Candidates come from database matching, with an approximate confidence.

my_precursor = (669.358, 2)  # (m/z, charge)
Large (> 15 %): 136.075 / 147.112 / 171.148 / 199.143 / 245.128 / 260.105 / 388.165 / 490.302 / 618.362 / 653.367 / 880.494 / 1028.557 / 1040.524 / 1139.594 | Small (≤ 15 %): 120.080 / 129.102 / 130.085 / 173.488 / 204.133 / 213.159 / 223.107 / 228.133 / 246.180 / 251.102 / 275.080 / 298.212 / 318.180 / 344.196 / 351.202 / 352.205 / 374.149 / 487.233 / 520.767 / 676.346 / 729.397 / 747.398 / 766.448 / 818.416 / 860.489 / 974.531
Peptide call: YSINLEPFVQK
Chance of being right: 95%
Competing matches: none
Modifications: none | Formula: C63H96N14O18 | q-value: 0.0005 | Source protein: Lactosylceramide alpha-2,3-sialyltransferase (St3gal5, O88829) | Taxon: Mus musculus | Neutral mass: 1336.701 Da | Stretches of unproven order: Y1-S2, P7-Q10
Ions assigned: 147.112 y1, 618.362 y5, 747.398 y6, 860.489 y7, 974.531 y8, 251.102 b2, 129.102 y1-H2O, 130.085 y1-NH3, 729.397 y6-H2O, 223.107 a2, 120.080 imm. F, 136.075 imm. Y
Probably mixed in: VVVC[+57.0215]NLYPFVK (2+), giving 199.143 b2, 246.180 y2, 298.212 b3, 490.302 y4, 653.367 y5, 766.448 y6, 880.494 y7, 1040.524 y8, 1139.594 y9

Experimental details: Material from Mus musculus was analysed. Digestion was done with trypsin. Spectra were recorded on Orbitrap Fusion Lumos using HCD fragmentation.